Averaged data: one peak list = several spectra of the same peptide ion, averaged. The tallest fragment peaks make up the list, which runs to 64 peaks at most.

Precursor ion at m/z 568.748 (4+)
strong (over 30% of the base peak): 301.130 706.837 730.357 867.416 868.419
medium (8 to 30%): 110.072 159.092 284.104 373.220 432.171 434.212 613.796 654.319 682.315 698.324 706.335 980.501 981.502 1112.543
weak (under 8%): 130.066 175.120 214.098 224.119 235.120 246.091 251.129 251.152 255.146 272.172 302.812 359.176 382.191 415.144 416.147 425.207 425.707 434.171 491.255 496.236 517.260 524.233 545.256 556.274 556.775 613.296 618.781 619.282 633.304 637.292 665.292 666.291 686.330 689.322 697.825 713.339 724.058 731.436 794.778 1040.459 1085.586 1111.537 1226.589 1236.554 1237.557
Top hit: DGQDC(+57.02)ERWNMLHPMETPR (0.99)
PTMs: carbamidomethylation on C5 | Formula: C93H142N30O31S3 | Backbone bonds with an ion: 10 of 17 | Order taken from the database: D1-R7, M14-E15
Annotation: imm(H) = 110.072, imm(W) = 159.092, y1 = 175.120, internal HP = 235.120, internal NM = 246.091, internal LH = 251.152, y2-NH3 = 255.146, y2 = 272.172, internal WN = 301.130, internal NML = 359.176, y3 = 373.220, internal MLH = 382.191, y7-H2O++ = 425.207, internal WNM = 432.171, y7++ = 434.212, internal NMLH = 496.236, internal WNML = 545.256, y9++ = 556.274, y10++ = 613.296, y5 = 633.304, y11-NH3++ = 697.825, y11++ = 706.335, y6 = 730.357, y7 = 867.416, y8 = 980.501, y9 = 1111.537

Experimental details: Taxon: Escherichia coli. Fragmentation mode: HCD.